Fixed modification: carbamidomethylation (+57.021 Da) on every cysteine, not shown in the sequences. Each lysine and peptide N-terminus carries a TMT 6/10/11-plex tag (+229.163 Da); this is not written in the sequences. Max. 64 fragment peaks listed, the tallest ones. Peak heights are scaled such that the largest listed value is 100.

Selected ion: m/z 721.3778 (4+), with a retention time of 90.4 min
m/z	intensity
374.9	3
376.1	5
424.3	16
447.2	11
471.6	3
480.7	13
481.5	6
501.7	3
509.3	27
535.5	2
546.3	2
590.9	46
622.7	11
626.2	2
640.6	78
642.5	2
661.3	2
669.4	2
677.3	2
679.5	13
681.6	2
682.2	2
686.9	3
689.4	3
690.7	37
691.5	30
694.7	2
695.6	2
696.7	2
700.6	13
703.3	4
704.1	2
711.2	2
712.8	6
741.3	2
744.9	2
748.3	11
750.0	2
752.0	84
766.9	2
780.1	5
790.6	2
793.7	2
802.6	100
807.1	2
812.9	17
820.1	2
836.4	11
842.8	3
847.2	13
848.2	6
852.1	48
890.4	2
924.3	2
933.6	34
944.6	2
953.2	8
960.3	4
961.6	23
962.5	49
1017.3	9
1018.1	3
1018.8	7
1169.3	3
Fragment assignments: {"y1 +K": 376.1, "y2 +A": 447.2, "y3 +V": 546.3, "y4 +D": 661.3, "y10^2+": 703.3, "y11^2+ +P": 752.0, "y12^2+ +T": 802.6, "y13^2+ +V": 852.1, "y14^2+ +Y": 933.6, "y14^3+": 622.7, "y15^2+ +G": 961.6, "y16^3+ +L": 679.5, "b5": 748.3, "b6^2+ +V": 424.3, "b7 +L": 960.3, "b7^2+": 480.7, "b8 +G": 1017.3, "b8^2+": 509.3, "b9^2+ +Y": 590.9, "b11^2+ +VT": 690.7, "y15-H2O^2+": 953.2, "b6 or y21^3+": 847.2, "b8 iso1": 1018.1}
Match: NFAGEVLGYVTPWNSHGYDVAK
Assignment confidence: 99%
Formula: C128[13C]8H198N30[15N]2O37
Calculated mass: 2881.4805 Da
Matched intensity: 64%
Bond coverage: 12 of 21
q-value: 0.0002
Protein match: Chitinase domain-containing protein 1 (Chid1, Q922Q9)
Location: 76-97
Protein's organism: Mus musculus
Precursor neutral mass: 2881.482 Da

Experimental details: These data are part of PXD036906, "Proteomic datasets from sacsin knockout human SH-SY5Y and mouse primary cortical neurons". Sample organism: Mus musculus. Enzyme: trypsin. Fragmentation: CID. Fragment tolerance: 0.5 m/z.